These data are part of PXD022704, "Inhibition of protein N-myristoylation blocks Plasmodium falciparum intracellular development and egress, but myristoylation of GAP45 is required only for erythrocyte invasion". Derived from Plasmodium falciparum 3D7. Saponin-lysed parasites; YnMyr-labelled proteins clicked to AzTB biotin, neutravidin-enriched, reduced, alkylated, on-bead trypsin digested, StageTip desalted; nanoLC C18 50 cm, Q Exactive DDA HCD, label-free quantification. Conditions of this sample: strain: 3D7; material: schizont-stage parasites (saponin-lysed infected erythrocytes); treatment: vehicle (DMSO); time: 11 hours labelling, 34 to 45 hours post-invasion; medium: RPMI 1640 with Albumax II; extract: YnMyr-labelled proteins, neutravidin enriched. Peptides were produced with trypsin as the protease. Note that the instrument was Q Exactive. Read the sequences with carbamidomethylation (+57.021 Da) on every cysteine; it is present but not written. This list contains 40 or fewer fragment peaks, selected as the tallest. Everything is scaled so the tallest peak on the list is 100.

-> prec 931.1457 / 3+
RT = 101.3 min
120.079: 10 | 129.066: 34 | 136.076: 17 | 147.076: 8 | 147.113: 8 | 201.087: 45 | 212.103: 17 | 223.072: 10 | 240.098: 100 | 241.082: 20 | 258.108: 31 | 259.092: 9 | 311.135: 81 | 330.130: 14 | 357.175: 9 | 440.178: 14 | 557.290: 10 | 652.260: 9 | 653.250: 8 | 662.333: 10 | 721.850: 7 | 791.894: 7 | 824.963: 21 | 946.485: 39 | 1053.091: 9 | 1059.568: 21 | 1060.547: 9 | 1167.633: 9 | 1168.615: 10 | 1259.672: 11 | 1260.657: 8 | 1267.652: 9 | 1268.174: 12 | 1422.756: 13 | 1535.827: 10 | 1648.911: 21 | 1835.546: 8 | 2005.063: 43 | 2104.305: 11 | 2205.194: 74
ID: EQAEETVENIILYSLLGNIKEEEK [confident]
Modified residues: none
Molecular formula: C122H199N29O45
Calculated monoisotopic mass: 2790.4175 Da
Precursor error: -0.8 ppm
Matched intensity: 77%
Cleavages seen: 12 of 23
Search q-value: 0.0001
From protein: ATP-dependent protease ATPase subunit ClpY (PF3D7_0907400, Q8I377)
Measured neutral mass: 2790.415 Da
Stretches of unproven order: E1-Q2, A3-E4, T6-V7, E8-I10, S14-L15, G17-I19, K20-E23
Peak assignments:
147.113,y1
662.333,y5
946.485,y8
1059.568,y9
1259.672,y11
1422.756,y12
1535.827,y13
1648.911,y14
824.963,y14++
2005.063,y17
2205.194,y19
1167.633,y20++
1267.652,y22++
258.108,b2
240.098,b2-H2O
241.082,b2-NH3
311.135,b3-H2O
440.178,b4-H2O
201.087,internal AE
259.092,internal EE
330.130,internal AEE
357.175,internal ENI
136.076,Y immonium